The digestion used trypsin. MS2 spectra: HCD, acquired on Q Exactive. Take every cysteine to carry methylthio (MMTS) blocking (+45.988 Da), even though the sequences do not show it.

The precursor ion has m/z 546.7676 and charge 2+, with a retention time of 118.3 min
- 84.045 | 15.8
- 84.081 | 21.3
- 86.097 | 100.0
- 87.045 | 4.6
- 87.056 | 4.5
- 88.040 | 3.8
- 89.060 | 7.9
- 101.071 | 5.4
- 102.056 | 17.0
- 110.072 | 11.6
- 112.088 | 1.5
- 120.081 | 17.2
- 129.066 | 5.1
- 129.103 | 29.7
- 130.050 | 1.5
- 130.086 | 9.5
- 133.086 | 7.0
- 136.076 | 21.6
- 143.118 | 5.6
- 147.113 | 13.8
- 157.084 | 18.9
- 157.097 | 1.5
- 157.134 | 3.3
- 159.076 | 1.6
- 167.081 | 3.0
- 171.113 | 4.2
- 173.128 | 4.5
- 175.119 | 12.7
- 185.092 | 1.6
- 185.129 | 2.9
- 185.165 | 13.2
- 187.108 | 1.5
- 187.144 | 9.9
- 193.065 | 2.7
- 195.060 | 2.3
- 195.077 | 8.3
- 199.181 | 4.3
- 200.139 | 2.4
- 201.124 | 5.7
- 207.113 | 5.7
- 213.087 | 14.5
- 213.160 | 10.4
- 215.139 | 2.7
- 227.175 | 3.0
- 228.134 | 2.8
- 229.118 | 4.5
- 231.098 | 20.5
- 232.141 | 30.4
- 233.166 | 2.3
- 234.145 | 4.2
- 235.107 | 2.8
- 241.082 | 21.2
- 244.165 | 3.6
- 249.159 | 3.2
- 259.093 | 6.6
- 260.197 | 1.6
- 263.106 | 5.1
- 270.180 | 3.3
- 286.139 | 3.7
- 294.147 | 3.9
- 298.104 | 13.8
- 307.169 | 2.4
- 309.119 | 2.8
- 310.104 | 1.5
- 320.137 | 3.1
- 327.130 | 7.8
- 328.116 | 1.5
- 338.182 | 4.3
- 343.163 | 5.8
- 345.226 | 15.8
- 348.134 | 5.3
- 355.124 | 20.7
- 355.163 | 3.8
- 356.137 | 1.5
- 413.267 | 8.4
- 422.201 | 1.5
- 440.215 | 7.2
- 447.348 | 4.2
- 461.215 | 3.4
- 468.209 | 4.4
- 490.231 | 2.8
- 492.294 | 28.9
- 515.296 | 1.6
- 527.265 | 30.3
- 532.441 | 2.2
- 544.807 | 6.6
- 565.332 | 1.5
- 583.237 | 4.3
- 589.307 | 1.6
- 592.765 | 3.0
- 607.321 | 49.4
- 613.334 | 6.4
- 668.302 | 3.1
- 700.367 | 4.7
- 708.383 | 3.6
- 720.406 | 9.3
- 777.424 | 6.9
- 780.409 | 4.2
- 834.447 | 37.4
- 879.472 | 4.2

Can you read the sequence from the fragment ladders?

Precursor record: m/z 546.7676 | charge 2+ | neutral mass 1091.521 Da.

Stepping through the y ions from the C-terminus, beginning from water plus a proton (19.018):
y1 175.119: +156.101 = R
y2 232.141: +57.022 = G
y3 345.226: +113.085 = L/I
y4 492.294: +147.068 = F
y5 607.321: +115.027 = D
y6 720.406: +113.085 = L/I
y7 777.424: +57.018 = G
y8 834.447: +57.023 = G
Delta mass, final y ion to intact peptide (MH+): 258.08 = a mass that would fit E + E

Result: <258.08>GGLDFLGR, incomplete where a mass is shown. Mass does not tell L from I, so L stands for either.

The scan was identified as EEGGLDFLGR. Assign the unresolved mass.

258.08 = EE (calculated 258.085)
Peptide mass: 1091.525 Da (calculated).

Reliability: very strong, 99%
Peaks accounted for: 84.045 is E-18 immonium | 86.097 is L/I immonium | 88.040 is D immonium | 102.056 is a1 | 112.088 is R-17 immonium | 120.081 is F immonium | 143.118 is int(GL-28) | 171.113 is int(GL) | 175.119 is y1 | 201.124 is int(LD-28) | 228.134 is int(GGL) | 229.118 is int(LD) | 231.098 is a2 | 232.141 is y2 | 241.082 is b2-18 | 259.093 is b2 | 286.139 is int(GLD) | 298.104 is b3-18 | 343.163 is int(GGLD) | 345.226 is y3 | 355.124 is b4-18 | 468.209 is b5-18 | 492.294 is y4 | 583.237 is b6-18 | 589.307 is y5-18 | 607.321 is y5 | 720.406 is y6 | 777.424 is y7 | 834.447 is y8